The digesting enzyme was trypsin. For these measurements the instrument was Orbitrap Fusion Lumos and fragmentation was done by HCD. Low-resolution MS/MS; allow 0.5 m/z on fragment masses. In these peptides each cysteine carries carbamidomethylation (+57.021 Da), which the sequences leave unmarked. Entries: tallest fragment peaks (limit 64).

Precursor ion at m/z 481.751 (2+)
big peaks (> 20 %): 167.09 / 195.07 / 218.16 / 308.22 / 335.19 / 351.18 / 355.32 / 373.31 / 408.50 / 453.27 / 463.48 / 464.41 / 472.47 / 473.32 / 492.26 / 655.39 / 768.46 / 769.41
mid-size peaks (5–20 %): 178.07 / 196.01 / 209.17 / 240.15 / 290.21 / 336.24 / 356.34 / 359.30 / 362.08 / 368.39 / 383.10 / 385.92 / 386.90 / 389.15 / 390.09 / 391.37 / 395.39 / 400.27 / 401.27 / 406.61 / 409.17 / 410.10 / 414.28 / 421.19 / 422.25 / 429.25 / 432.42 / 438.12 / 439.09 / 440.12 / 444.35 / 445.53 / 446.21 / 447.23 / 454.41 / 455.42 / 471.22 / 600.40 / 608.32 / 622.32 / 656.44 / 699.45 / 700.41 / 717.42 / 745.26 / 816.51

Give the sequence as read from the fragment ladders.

A neutral mass of 961.487 Da follows from the precursor at m/z 481.751 with charge 2+.

y series, C-terminal end first, starting from the mass of water plus a proton (19.018):
y2 218.16: +199.14 = a gap that fits A + K/Q (order open)
y3 355.32: +137.16 = H
y4 492.26: +136.94 = H
y5 655.39: +163.13 = Y
y6 768.46: +113.07 = L/I
The last y ion falls 194.03 short of MH+, which corresponds to a gap that fits G + H, or P + P (order open)

b series read N-terminus first; origin at a proton (1.007):
b2 195.07: +194.06 = a gap that fits G + H, or P + P (order open)
b3 308.22: +113.15 = L/I
b4 471.22: +163.00 = Y
b5 608.32: +137.10 = H
b7 816.51: +208.19 = a gap that fits A + H (order open)
From the end of the b ladder to the whole peptide (MH+, less water): 127.97 = K/Q

b 816.51 plus y 218.16 differs from the neutral mass plus two protons by 71.17 = A

Putting the steps together: <gap 194.06>LYHHA(K/Q). This is not a full sequence. Read L as L or I.

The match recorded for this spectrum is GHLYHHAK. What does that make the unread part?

194.06 = GH (calculated 194.080)
The whole peptide comes to 961.488 Da, against 961.487 measured.

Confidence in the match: 0.99
Explained peaks:
167.09	a2
195.07	b2
218.16	y2
290.21	b3-18
308.22	b3
355.32	y3
453.27	b4-18 or y7(2+)
471.22	b4
472.47	precursor-18(2+)
492.26	y4
608.32	b5
655.39	y5
656.44	y5 13C
768.46	y6
769.41	y6 13C
816.51	b7